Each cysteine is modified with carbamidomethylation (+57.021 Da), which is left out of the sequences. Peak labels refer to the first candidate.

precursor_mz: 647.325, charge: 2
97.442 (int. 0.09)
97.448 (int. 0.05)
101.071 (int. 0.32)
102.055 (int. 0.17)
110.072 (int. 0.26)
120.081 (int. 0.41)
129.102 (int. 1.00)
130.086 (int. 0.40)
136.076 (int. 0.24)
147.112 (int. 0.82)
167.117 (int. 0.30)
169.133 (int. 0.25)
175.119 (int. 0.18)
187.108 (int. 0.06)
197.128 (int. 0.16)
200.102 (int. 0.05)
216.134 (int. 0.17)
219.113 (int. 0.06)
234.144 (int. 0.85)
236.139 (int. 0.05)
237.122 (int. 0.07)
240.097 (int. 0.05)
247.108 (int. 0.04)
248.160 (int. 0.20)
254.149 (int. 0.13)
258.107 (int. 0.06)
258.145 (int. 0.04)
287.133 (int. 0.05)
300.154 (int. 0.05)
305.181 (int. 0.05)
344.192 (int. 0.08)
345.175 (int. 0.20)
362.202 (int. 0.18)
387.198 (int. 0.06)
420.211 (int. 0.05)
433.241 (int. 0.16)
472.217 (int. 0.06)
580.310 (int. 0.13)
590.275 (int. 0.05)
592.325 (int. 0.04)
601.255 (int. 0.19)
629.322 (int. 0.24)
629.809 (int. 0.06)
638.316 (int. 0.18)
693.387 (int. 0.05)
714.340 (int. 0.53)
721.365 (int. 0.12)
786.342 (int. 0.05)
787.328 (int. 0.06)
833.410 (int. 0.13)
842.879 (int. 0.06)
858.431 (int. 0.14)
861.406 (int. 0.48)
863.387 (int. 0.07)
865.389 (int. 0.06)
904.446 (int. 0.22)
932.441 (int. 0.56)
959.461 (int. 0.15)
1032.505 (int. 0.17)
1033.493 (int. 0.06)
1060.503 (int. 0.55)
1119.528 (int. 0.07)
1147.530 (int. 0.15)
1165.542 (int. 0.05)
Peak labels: 101.071 [imm(Q)], 102.055 [imm(E)], 120.081 [imm(F)], 129.102 [y1-H2O+], 130.086 [y1-NH3+], 147.112 [y1+], 200.102 [AQ internal], 216.134 [y2-H2O+], 219.113 [FA internal], 234.144 [y2+], 287.133 [AQS internal], 344.192 [y3-H2O+], 345.175 [y3-NH3+], 362.202 [y3+], 433.241 [y4+], 472.217 [b4+], 580.310 [y5+], 601.255 [b5+], 638.316 [p-H2O++], 693.387 [y6+], 714.340 [b6+], 833.410 [a7+], 861.406 [b7+], 904.446 [a8+], 932.441 [b8+], 1032.505 [a9+], 1060.503 [b9+], 1147.530 [b10+]
Peptide: (ac)-ASRDEIFAQSK
Conf.: 0.85
Modifications: acetylation on the N-terminus | Calculated monoisotopic mass: 1292.6361 Da | Explained intensity: 69% | Bonds covered: 7 of 10 | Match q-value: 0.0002 | Measured neutral mass: 1292.635 Da | Order taken from the database: A1-D4

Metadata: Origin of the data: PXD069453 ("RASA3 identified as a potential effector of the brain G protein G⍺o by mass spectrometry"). In terms of species, the sample is from Mus musculus. Sample details: material: whole brain lysate immunoprecipitate; treatment: anti-Gαo IP, GTPγS; dose: 100 µM nucleotide; extract: gel plug in-gel tryptic digest. Proteolytic enzyme: trypsin. For these measurements the instrument was Q Exactive Plus and fragmentation was done by HCD.